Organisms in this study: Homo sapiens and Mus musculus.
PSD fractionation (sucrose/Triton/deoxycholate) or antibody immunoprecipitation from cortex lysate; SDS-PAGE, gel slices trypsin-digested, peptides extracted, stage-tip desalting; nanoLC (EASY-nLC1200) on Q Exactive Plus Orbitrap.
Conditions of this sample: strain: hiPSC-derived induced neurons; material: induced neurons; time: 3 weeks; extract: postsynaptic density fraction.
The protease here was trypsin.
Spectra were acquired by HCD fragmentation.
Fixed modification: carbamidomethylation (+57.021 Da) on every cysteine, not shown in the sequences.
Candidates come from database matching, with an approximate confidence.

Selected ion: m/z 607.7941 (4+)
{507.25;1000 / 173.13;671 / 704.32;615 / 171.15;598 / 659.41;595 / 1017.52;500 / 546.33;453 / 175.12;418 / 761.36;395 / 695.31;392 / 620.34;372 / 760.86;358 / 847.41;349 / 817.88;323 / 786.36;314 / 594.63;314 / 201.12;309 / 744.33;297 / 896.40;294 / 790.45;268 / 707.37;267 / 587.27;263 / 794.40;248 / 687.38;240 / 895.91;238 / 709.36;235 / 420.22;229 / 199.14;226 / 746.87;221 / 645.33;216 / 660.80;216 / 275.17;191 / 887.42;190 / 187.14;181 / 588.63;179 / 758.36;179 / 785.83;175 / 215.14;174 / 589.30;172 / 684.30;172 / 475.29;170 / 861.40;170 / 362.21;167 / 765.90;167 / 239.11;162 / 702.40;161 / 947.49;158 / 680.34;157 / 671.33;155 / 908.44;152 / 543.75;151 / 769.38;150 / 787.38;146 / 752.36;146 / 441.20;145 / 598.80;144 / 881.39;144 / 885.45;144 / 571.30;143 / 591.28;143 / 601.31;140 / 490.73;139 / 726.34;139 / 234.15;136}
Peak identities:
175.12	y1 +R
420.22	y4 +SSA
507.25	y5 +S
620.34	y6 +I
707.37	y7 +S
794.40	y8 +S
908.44	y9 +N
543.75	b10++
587.27	b11++ +S
660.80	b12++ +F
704.32	b13++ +S
760.86	b14++ +L
817.88	b15++ +N
861.40	b16++ +S
695.31	b13-H2O++
752.36	b14-NH3++
895.91	b17-H2O++
896.40	b17-NH3++
761.36	b14++ iso1
Best hit: RGVSGDRDENSFSLNSSISSSAR
Match probability: 99%
PTMs: none; Molecular formula: C96H158N34O40; Monoisotopic mass: 2427.1375 Da; Share of listed intensity explained: 37%; Bonds covered: 11 of 22; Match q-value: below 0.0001; Protein match: Microtubule-associated protein 2 (MAP2, P11137); Observed mass: 2427.147 Da